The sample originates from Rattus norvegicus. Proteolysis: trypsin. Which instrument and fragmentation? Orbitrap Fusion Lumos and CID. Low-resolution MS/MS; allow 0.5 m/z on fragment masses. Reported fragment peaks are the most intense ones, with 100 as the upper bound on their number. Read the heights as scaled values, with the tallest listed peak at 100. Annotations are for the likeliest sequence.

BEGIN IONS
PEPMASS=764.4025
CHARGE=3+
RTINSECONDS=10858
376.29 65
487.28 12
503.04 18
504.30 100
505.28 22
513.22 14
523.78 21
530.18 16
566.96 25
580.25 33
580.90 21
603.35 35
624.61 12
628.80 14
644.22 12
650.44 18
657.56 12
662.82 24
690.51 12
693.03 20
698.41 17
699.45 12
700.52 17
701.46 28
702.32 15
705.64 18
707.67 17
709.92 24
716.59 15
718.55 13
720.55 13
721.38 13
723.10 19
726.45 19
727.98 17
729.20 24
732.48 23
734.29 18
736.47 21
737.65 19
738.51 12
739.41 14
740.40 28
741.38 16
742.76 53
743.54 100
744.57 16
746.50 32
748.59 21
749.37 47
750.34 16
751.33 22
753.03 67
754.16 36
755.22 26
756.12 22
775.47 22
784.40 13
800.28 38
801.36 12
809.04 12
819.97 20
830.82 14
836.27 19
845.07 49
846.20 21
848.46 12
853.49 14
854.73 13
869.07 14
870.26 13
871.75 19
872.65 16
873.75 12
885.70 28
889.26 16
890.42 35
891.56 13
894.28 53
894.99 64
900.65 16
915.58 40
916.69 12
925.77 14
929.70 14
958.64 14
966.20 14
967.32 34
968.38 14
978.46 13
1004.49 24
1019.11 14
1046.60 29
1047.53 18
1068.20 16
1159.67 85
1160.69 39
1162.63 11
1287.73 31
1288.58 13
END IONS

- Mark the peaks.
  y1 376.29 | y2 504.30 | y3 603.35 | y4 718.55 | y5 775.47 | y6 890.42 | y7 1004.49 | y8 2+ 566.96 | y11 2+ 746.50 | b6 915.58 | b7 1046.60 | b8 1159.67 | b8 2+ 580.25 | b9 1287.73 | b13 2+ 845.07 | b14 2+ 894.28 | b15 2+ 958.64 | y2 13C 505.28 | y6 13C 891.56 | b6 13C 916.69 | b7 13C 1047.53 | b8 13C 1160.69 | b9 13C 1288.58

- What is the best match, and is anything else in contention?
  (+229.16)-TQEIVDMIQNDGDVQK(+229.16)
Confidence in the match: 99%
Alternative assignments: n/a

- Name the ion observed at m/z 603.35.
  m/z 603.35 corresponds to y3, i.e. the last 3 residues (VQK), charge 1+.